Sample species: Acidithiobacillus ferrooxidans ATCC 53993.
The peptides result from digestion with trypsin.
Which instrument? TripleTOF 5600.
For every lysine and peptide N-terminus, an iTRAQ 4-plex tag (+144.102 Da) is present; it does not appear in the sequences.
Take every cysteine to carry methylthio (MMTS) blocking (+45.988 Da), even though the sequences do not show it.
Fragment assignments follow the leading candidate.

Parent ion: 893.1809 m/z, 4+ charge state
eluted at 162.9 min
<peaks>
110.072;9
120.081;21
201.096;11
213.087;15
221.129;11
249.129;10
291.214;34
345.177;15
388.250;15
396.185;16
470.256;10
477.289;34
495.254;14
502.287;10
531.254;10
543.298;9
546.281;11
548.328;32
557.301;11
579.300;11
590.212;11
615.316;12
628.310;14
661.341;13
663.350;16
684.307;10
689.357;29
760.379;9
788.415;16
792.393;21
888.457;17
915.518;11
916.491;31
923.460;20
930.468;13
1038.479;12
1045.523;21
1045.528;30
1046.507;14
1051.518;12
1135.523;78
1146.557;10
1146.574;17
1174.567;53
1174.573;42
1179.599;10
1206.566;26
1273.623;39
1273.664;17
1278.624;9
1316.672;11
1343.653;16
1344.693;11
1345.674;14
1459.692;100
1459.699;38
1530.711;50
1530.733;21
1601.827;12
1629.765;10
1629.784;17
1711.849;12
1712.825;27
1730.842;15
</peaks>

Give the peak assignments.
120.08 [F immonium] | 213.09 [int PD] | 291.21 [y(1)+] | 345.18 [b(4)++] | 477.29 [y(2)+] | 548.33 [y(3)+] | 628.31 [b(9)-H2O++] | 663.35 [y(4)+] | 689.36 [b(4)+] | 788.42 [b(5)+] | 792.39 [y(5)+] | 916.49 [b(6)+] | 930.47 [b(15)-H2O++] | 1038.48 [y(7)+] | 1045.52 [b(7)+] | 1135.52 [y(8)+] | 1146.57 [a(8)+] | 1174.57 [b(8)+] | 1206.57 [y(9)+] | 1273.62 [b(9)+] | 1316.67 [a(10)+] | 1344.69 [b(10)+] | 1459.70 [b(11)+] | 1530.73 [b(12)+] | 1629.78 [b(13)+] | 1712.83 [b(14)-H2O+] | 1730.84 [b(14)+]

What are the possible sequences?
MRQEVQEEVADAVTFAEQSAAPDMEDAWK - 0.99

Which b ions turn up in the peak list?
b4, b5, b6, b7, b8, b9, b10, b11, b12, b13 and b14.

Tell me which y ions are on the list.
y1, y2, y3, y4, y5, y7, y8 and y9.

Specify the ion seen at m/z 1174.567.
That peak, m/z 1174.567, is b(8)+: the first 8 residues (MRQEVQEE), charge 1+.

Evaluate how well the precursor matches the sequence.
Calculated m/z 893.1746 implies an error of +7.0 ppm.